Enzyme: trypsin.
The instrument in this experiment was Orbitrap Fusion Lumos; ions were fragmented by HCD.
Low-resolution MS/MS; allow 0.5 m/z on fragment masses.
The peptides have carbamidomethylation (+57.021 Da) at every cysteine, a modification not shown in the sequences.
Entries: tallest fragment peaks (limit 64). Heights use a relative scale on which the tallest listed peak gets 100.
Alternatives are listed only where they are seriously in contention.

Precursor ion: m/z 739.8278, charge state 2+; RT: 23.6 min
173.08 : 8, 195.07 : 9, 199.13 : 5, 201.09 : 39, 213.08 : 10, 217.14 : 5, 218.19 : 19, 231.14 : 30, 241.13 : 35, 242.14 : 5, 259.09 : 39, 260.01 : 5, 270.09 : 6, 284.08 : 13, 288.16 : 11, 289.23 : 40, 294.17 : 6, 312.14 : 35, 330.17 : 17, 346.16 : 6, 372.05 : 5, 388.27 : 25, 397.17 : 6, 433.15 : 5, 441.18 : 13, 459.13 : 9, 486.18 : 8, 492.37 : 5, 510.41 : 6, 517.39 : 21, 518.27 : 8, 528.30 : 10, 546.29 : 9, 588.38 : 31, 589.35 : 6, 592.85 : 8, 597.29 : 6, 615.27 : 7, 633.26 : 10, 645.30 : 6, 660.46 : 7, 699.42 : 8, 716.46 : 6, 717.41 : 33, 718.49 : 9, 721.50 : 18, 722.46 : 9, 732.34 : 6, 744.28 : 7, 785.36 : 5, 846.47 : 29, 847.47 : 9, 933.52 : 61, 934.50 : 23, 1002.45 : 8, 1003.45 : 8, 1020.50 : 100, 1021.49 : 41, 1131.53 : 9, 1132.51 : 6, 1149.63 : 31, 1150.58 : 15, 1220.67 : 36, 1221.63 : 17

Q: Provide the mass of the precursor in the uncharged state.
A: Neutral mass: 1477.641 Da; formula: (m/z − 1.00728) × 2.

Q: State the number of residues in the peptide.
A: 14 residues long.

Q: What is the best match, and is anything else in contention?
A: EEAESSEEAEVAAK
Assignment confidence: almost certain, 99%

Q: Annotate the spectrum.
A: y(2) (218.19); a(2) (231.14); b(2)-H2O (241.13); b(2) (259.09); y(3) (289.23); b(3)-H2O (312.14); b(3) (330.17); y(4) (388.27); b(4)-H2O (441.18); b(4) (459.13); y(5) (517.39); b(5)-H2O (528.30); b(5) (546.29); y(6) (588.38); y(6) iso1 (589.35); b(6)-H2O (615.27); b(6) (633.26); y(7)-H2O (699.42); y(7) (717.41); y(7) iso1 (718.49); b(7)-H2O (744.28); y(8) (846.47); y(8) iso1 (847.47); y(9) (933.52); y(9) iso1 (934.50); y(10)-H2O (1002.45); y(10)-NH3 (1003.45); y(10) (1020.50); y(10) iso1 (1021.49); y(11)-H2O (1131.53); y(11) (1149.63); y(11) iso1 (1150.58); y(12) (1220.67); y(12) iso1 (1221.63)

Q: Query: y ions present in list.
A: y2, y3, y4, y5, y6, y7, y8, y9, y10, y11 and y12.

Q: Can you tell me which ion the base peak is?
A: At m/z 1020.50 the ion is y(10), which denotes the last 10 residues (SSEEAEVAAK), charge 1+.

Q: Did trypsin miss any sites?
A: There are none.

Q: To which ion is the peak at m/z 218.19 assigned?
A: The ion y(2) gives the peak at m/z 218.19; it corresponds to the last 2 residues (AK), charge 1+.